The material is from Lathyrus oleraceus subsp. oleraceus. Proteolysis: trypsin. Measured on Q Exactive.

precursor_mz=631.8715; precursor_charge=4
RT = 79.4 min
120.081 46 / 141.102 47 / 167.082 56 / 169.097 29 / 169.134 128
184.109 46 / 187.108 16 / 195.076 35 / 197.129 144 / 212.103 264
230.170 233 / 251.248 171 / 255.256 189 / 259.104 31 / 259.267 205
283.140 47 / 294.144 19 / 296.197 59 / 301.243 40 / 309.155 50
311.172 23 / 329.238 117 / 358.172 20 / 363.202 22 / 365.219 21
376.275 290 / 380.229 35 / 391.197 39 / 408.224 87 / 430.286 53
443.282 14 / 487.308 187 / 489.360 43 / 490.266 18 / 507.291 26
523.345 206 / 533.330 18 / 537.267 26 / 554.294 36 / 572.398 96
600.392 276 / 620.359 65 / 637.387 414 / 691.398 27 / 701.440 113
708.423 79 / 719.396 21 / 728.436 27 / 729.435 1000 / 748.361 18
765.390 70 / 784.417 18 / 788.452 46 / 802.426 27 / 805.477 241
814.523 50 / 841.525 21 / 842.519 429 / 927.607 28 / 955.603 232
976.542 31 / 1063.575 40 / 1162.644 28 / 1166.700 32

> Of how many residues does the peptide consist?
Residue count: 20.

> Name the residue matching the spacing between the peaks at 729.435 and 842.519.
The difference is 113.084, which corresponds to leucine or isoleucine (L/I), residue mass 113.084.

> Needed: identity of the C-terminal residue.
The residue is lysine (K).

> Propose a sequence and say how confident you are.
(tmt)-VTGIEILPNPVVSGNPANFK(tmt), probability 99%

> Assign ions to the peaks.
immonium F: 120.081
internal-PA-CO: 141.102
internal-PA: 169.097
internal-PV-CO: 169.134
internal-PN-CO: 184.109
internal-VS: 187.108
internal-PV: 197.129
internal-PN: 212.103
cleaved tag: 230.170
internal-SGN: 259.104
internal-NPA: 283.140
internal-PVV: 296.197
a1: 301.243
internal-PNP: 309.155
internal-NPV: 311.172
b1: 329.238
internal-VSGN: 358.172
y1: 376.275
internal-PNPV: 408.224
b2: 430.286
b3: 487.308
internal-PNPVV: 507.291
y2: 523.345
internal-PVVSGN: 554.294
a4: 572.398
b4: 600.392
y3-NH3: 620.359
y3: 637.387
y4-NH3: 691.398
a5: 701.440
y4: 708.423
b5: 729.435
y5-NH3: 788.452
y5: 805.477
a6: 814.523
b6: 842.519
a7: 927.607
b7: 955.603
y7: 976.542
y8: 1063.575
y9: 1162.644
b9: 1166.700